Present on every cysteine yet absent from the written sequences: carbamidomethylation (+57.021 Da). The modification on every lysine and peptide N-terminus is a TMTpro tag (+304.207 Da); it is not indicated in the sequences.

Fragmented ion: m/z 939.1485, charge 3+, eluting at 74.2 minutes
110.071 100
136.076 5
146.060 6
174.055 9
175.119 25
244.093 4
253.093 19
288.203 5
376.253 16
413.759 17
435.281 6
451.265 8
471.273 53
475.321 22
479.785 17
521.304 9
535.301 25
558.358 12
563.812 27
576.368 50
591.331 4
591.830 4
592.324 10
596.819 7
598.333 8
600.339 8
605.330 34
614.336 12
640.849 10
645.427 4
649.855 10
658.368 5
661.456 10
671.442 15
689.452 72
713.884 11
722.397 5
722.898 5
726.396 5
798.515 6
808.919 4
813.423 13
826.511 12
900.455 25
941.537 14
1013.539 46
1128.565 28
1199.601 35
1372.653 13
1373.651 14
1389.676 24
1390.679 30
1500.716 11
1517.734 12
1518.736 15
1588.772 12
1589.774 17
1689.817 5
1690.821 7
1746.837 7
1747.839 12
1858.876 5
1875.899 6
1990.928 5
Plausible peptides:
  AVTLHDQGTAQW[Trp->Kynurenin]ADLSSQFYLR (90%)
Formula: C119[13C]7H192N32[15N]2O39
Monoisotopic mass: 2814.4261 Da
Matched intensity: 89%
Bond coverage: 21 of 21
From protein: Ubiquitin-like modifier-activating enzyme 1 (UBA1, P22314)
Position in protein: 98-119
Species: Homo sapiens
Order not shown by the fragments: none
Assigned peaks: 110.071 H immonium | 136.076 Y immonium | 175.119 y1 | 244.093 int. DQ | 253.093 int. HD | 288.203 y2 | 376.253 b1 | 413.759 b5++ | 451.265 y3 | 471.273 b6++ | 475.321 b2 | 535.301 b7++ | 558.358 b3-H2O | 563.812 b8++ | 576.368 b3 | 598.333 y4 | 605.330 b9-H2O++ | 614.336 b9++ | 640.849 b10-H2O++ | 649.855 b10++ | 661.456 a4 | 671.442 b4-H2O | 689.452 b4 | 713.884 b11++ | 726.396 y5 | 798.515 a5 | 808.919 b12++ | 813.423 y6 | 826.511 b5 | 900.455 y7 | 941.537 b6 | 1013.539 y8 | 1128.565 y9 | 1199.601 y10 | 1372.653 y11-NH3 | 1373.651 y11-NH3 isotope | 1389.676 y11 | 1390.679 y11 isotope | 1500.716 y12-NH3 | 1517.734 y12 | 1518.736 y12 isotope | 1588.772 y13 | 1589.774 y13 isotope | 1689.817 y14 | 1690.821 y14 isotope | 1746.837 y15 | 1747.839 y15 isotope

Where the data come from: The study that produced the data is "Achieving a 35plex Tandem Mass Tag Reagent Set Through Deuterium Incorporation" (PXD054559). Sample origin: Homo sapiens. Recorded for this sample: material: cells. enzyme=trypsin. These are HCD spectra.